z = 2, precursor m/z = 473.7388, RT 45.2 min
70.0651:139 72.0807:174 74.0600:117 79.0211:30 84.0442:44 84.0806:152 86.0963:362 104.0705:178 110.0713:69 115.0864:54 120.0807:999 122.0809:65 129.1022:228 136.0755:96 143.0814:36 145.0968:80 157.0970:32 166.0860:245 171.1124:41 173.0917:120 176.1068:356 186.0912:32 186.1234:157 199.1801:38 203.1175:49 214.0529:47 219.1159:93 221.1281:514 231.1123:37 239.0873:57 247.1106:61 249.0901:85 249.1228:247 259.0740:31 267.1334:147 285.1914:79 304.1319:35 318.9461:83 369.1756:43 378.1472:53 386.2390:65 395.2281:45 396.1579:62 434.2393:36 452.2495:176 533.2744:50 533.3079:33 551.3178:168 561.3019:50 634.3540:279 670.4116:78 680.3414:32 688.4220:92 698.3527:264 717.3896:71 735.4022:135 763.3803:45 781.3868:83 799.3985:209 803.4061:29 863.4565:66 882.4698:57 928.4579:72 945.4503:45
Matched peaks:
F immonium 120.0807
a2 221.1281
y6-CH4SO 634.3540
y6 698.3527
b2 249.1228
y1 166.0860
internal-VG-CO 129.1022
y7 799.3985
y4 452.2495
V immonium 72.0807
y5 551.3178
internal-GK 186.1234
K-NH3 immonium 84.0806
y2 267.1334
y7-CH4SO 735.4022
T immonium 74.0600
internal-M[Oxidation]V-CO 219.1159
internal-TM[Oxidation] 249.0901
b7 781.3868
internal-VGK 285.1914
b7-CH4SO 717.3896
internal-VGKT 386.2390
b3 396.1579
internal-M[Oxidation]V 247.1106
b3-H2O 378.1472
y3 395.2281
b7-H2O 763.3803
b2-H2O 231.1123
y4-H2O 434.2393
internal-M[Oxidation]VG 304.1319
y5-H2O 533.3079
b6 680.3414
internal-VG 157.0970
Hits: {"FTM[Oxidation]VGKTF": "99%"}
Elemental formula: C44H67N9O12S | Share of listed intensity explained: 67% | Bond coverage: 7 of 7 | Organism: Homo sapiens | Neutral mass: 945.463 Da | Order not fixed by the main ion series: none

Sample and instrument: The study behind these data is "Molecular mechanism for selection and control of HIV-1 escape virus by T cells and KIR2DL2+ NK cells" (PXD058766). The study covers Homo sapiens and Human immunodeficiency virus 1. Sample details: strain: CD4.221-C*12:02; material: B lymphoblastoid cells; treatment: HIV-1 NL4-3 infection; genotype: virus wild type; time: 3 days post infection; extract: HLA class I peptides (W6/32 immunoprecipitation); fraction: odd fraction pool. The experiment did not involve protease digestion of the sample. Acquired on Q Exactive HF.